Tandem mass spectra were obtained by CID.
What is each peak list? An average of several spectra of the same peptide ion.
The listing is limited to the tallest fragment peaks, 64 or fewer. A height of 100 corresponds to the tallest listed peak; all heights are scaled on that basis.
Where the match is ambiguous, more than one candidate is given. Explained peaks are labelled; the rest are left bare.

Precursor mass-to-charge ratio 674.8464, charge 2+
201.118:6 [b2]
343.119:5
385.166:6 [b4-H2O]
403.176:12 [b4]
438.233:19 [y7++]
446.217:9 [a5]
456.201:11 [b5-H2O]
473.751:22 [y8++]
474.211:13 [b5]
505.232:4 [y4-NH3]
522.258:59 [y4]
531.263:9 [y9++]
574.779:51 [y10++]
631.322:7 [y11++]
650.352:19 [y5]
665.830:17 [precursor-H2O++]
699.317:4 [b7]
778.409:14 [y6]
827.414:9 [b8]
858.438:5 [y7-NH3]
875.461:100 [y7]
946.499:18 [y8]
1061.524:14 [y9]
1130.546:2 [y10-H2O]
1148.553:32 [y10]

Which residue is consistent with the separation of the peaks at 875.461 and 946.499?
The step is 71.038; alanine (A) has residue mass 71.037 and matches it.

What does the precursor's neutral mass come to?
1347.678 Da [(m/z − 1.00728) × 2].

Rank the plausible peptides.
SISDAPQKPSYR (prob. 99%)

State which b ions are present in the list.
b2, b4, b5, b7 and b8.

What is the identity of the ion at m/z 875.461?
For m/z 875.461, the assignment is y7: the last 7 residues (PQKPSYR), charge 1+.

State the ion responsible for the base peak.
Assignment for m/z 875.461: y7, i.e. the last 7 residues (PQKPSYR), charge 1+.

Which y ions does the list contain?
y4, y5, y6, y7, y8, y9, y10 and y11.